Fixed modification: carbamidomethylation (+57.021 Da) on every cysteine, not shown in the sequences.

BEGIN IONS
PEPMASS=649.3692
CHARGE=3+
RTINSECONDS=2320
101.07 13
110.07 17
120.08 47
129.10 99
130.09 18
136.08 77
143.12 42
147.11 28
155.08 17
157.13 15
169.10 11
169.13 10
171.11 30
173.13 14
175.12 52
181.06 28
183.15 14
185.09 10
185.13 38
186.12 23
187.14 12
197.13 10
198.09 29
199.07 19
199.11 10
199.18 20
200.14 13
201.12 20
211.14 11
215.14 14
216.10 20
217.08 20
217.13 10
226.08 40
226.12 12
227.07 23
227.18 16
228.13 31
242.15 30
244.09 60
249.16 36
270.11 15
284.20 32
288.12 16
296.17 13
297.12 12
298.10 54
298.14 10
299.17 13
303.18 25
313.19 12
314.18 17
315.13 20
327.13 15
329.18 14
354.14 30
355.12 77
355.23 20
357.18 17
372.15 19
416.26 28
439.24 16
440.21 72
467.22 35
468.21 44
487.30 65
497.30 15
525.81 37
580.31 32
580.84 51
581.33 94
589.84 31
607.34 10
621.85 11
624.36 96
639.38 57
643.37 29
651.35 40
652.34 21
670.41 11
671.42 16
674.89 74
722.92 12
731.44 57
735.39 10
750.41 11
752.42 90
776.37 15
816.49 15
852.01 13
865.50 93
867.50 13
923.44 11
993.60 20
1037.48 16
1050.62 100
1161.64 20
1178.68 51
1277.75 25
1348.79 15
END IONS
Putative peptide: QDAGILAVQGKLQHALQR, 99%
Matched intensity: 69% | Backbone bonds with an ion: 16 of 17 | Residues whose order the peaks leave open: Q1-D2
Peak annotations: y(1) = 175.12; y(2) = 303.18; y(3) = 416.26; y(4) = 487.30; y(5) = 624.36; y(6) = 752.42; y(7) = 865.50; y(8) = 993.60; y(8)²⁺ = 497.30; y(9) = 1050.62; y(9)²⁺ = 525.81; y(10) = 1178.68; y(10)²⁺ = 589.84; y(11) = 1277.75; y(11)²⁺ = 639.38; y(12) = 1348.79; y(12)²⁺ = 674.89; y(13)²⁺ = 731.44; y(15)²⁺ = 816.49; y(16)²⁺ = 852.01; b(2) = 244.09; b(3) = 315.13; b(4) = 372.15; y(5)-NH3 = 607.34; y(6)-NH3 = 735.39; y(10)-NH3 = 1161.64; y(10)-NH3²⁺ = 581.33; y(13)-NH3²⁺ = 722.92; b(2)-H2O = 226.08; b(2)-NH3 = 227.07; b(3)-H2O = 297.12; b(3)-NH3 = 298.10; b(4)-H2O = 354.14; b(4)-NH3 = 355.12; b(5)-H2O = 467.22; b(5)-NH3 = 468.21; b(6)-H2O = 580.31; b(7)-H2O = 651.35; b(8)-H2O = 750.41; a(1) = 101.07; a(2) = 216.10; precursor-H2O³⁺ = 643.37; internal-GI-CO = 143.12; internal-LA-CO = 157.13; internal-GI = 171.11; internal-LA = 185.13; internal-GK = 186.12; internal-IL-CO = 199.18; internal-VQ-CO = 200.14; internal-IL = 227.18; internal-VQ = 228.13; internal-LQ = 242.15; internal-GIL = 284.20; internal-AVQ = 299.17; internal-ALQ = 313.19; internal-QGK = 314.18; internal-AGIL = 355.23; internal-DAGI = 357.18; Imm-H = 110.07

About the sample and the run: Sample details: run type: standard. The method of fragmentation was HCD. Material: synthetic peptides.